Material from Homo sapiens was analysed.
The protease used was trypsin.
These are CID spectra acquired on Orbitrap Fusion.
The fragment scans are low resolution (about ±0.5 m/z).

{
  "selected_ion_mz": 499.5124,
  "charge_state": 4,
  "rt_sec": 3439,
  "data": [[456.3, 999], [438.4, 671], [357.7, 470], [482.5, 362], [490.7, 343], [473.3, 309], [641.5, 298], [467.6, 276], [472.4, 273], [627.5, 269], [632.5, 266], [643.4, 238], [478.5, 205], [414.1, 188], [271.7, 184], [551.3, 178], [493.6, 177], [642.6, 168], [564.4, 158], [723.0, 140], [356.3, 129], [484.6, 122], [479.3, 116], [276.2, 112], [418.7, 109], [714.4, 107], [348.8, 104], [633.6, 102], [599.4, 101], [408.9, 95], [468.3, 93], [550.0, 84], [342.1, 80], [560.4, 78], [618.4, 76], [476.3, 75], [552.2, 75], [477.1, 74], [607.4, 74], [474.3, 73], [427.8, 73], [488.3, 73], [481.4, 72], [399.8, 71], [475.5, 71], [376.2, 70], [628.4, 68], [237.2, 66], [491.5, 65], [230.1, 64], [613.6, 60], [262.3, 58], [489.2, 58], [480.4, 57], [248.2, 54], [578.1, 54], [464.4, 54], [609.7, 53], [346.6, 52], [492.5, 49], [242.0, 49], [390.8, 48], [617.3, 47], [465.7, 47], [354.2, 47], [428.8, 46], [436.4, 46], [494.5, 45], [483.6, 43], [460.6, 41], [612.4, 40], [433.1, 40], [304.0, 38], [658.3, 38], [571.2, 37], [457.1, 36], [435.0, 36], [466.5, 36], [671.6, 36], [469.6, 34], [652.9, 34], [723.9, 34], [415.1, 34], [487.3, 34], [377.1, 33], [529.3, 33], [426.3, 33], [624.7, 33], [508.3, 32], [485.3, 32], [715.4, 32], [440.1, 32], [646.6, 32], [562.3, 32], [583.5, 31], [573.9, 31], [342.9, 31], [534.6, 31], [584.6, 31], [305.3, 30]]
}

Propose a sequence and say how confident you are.
(+229.16)-LAHC(+57.02)SVC(+57.02)SHPGSPK(+229.16) - 0.99

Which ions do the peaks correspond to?
b3²⁺ = 276.2, b4²⁺ = 356.3, y5²⁺ = 357.7, y1 = 376.2, b2 = 414.1, b2 iso1 = 415.1, y2-NH3 = 456.3, y2-NH3 iso1 = 457.1, y2 = 473.3, y2 iso1 = 474.3, y11³⁺ = 482.5, y8²⁺ = 550.0, b3 = 551.3, b3 iso1 = 552.2, y3 = 560.4, y9²⁺ or y4-H2O = 599.4, y4 = 617.3, b9-H2O²⁺ = 632.5, b9²⁺ = 641.5, y5 = 714.4, y5 iso1 = 715.4, y11²⁺ = 723.0